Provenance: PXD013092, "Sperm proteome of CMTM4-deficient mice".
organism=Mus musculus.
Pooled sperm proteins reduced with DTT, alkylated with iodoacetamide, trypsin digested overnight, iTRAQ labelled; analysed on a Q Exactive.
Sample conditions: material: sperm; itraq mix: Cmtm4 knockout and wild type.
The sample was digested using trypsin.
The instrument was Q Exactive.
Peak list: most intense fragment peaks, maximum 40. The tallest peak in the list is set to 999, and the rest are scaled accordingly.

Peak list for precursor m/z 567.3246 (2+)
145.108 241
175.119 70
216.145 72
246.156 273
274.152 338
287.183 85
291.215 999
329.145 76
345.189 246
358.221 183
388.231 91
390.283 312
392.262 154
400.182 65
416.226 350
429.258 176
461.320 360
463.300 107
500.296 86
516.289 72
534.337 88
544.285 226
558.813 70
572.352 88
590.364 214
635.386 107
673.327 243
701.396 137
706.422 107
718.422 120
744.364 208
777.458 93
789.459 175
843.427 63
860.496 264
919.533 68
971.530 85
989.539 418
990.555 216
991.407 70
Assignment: (itraq4)-EAAQEAVK(itraq4)
Match probability: 0.99
Modifications: an iTRAQ 4-plex tag on the N-terminus and an iTRAQ 4-plex tag on K8
Error: +1.3 ppm
Bonds covered: 7 of 7
Neutral mass: 1132.635 Da
Fragment matches:
mz,ion
145.108,cleaved tag
246.156,a1
274.152,b1
291.215,y1
329.145,int. AQE
345.189,b2
388.231,a3
390.283,y2
400.182,int. AAQE
416.226,b3
461.320,y3
516.289,a4
544.285,b4
558.813,prec-NH3++
572.352,y4-H2O
590.364,y4
673.327,b5
701.396,y5-NH3
718.422,y5
744.364,b6
789.459,y6
843.427,b7
860.496,y7